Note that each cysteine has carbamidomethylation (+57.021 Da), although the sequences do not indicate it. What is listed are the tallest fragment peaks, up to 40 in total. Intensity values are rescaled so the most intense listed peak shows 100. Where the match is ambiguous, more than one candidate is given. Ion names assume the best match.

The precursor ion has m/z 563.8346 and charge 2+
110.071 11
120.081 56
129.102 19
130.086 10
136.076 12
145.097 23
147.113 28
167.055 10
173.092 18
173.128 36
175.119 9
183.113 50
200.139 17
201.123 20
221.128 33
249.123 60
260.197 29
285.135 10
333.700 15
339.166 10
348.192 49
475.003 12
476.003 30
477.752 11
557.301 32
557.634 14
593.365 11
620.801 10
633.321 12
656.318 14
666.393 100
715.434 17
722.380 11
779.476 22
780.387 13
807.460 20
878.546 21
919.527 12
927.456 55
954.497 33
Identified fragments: y6 666.393 | b2 249.123 | Imm-F 120.081 | b3 348.192 | a2 221.128 | y7 779.476 | y8 878.546 | y6++ 333.700 | y1 175.119
Candidate: TFVLPVTPPR
Certainty: highly likely
Close rivals: -
Mods: none | Formula: C54H87N13O13 | Error: +0.0 ppm | Intensity explained: 37% | Bonds covered: 4 of 9 | Source protein: Intercellular adhesion molecule 3 (ICAM3, P32942) | Protein positions: 215-224 | Measured neutral mass: 1125.655 Da

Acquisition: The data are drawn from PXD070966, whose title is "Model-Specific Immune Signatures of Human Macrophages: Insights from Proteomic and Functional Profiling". Organism of origin: Homo sapiens. Digestion was done with trypsin. Instrument: Orbitrap Exploris 480 (fragmentation by HCD).